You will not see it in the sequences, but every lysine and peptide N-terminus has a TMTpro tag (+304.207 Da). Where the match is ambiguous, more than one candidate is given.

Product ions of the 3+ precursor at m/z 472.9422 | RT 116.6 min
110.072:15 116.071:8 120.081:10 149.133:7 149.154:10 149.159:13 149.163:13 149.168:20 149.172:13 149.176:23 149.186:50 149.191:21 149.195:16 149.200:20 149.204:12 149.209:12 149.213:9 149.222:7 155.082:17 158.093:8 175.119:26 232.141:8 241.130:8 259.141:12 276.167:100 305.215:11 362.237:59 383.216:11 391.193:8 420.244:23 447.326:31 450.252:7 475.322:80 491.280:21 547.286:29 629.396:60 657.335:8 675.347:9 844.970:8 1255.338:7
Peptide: GIPGLQGVDTR, very high, 99%
Mods: only the fixed ones
Chemical formula: C55[13C]7H106N16[15N]2O19
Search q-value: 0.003
Source protein: Multifunctional protein CAD (Cad, B2RQC6)
Residues: 112-122
Species: Mus musculus
Stretches of unproven order: P3-G4, G7-V8
Fragment assignments: {"175.119": "y1+", "276.167": "y2+", "391.193": "y3+", "547.286": "y5+", "675.347": "y6+", "362.237": "b1+", "475.322": "b2+", "629.396": "b4+", "158.093": "y1-NH3+", "259.141": "y2-NH3+", "657.335": "y6-H2O+", "447.326": "a2+", "155.082": "int PG", "305.215": "tag ion"}

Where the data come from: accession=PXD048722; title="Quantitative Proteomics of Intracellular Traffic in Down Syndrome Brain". The material is from Mus musculus. The sample: strain: Ts65Dn x B6C3F1 offspring; material: cerebral cortex synaptic fraction; extract: Triton-insoluble synaptic fraction. Proteolysis was carried out with trypsin. The measurements were made on Orbitrap Fusion.